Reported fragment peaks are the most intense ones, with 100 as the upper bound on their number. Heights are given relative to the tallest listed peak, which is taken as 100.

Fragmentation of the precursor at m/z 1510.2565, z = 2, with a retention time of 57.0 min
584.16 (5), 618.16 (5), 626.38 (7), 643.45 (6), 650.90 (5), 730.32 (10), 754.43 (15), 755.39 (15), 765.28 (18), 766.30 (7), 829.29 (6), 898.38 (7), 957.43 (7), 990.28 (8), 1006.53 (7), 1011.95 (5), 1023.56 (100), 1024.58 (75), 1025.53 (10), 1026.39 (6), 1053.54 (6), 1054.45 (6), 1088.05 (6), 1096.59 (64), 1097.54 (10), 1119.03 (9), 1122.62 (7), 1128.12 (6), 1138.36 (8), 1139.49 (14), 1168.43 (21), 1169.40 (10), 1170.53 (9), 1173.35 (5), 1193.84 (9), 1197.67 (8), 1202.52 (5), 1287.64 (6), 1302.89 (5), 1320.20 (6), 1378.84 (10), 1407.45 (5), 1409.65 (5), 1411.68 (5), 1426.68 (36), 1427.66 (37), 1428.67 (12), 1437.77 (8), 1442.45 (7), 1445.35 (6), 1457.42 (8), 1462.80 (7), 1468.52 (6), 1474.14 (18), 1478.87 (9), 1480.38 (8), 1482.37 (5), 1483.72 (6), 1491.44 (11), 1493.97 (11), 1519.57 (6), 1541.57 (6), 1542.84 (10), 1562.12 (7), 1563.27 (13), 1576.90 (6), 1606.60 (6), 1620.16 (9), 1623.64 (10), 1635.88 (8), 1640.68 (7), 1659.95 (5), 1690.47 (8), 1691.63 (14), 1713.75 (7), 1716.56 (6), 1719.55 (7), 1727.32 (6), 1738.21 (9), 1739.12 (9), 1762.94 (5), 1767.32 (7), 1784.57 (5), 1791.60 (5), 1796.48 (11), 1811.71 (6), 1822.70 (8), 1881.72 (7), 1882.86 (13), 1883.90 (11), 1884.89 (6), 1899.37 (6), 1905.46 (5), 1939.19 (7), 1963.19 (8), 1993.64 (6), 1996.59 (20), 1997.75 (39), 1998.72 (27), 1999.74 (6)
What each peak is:
| m/z | ion |
|---|---|
| 1023.56 | y10 |
| 1024.58 | y10 M+1 |
| 1427.66 | y13 M+1 |
| 1426.68 | y13 |
| 754.43 | y7 |
| 730.32 | b7 |
| 1478.87 | b15 |
| 898.38 | a9 |
| 1006.53 | y10-NH3 |
| 829.29 | b8 |
| 1409.65 | y13-NH3 |
Best hit: SSEEALIVPPDAVAVDC[Carbamidomethyl]KDPGDVVPVGQR
Estimated probability: 90%
Monoisotopic mass: 3018.4968 Da
Precursor mass error: +0.5 ppm
Backbone bonds with an ion: 6 of 28
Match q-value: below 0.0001
Source protein: Integral membrane protein 2B (Itm2b, O89051)
Order not fixed by the main ion series: S1-I7, P9-V15, C17-D19, P20-D22, V23-R29

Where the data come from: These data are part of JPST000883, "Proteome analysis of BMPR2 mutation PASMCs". The sample was taken from Mus musculus. Experimental condition: material: pulmonary artery smooth muscle cells; genotype: BMPR2 mutant, PERK conditional knockout; treatment: hypoxia. The enzyme used for digestion was trypsin. Acquisition instrument: Orbitrap Fusion ETD. Fragment masses are of low resolution, good to about 0.5 m/z.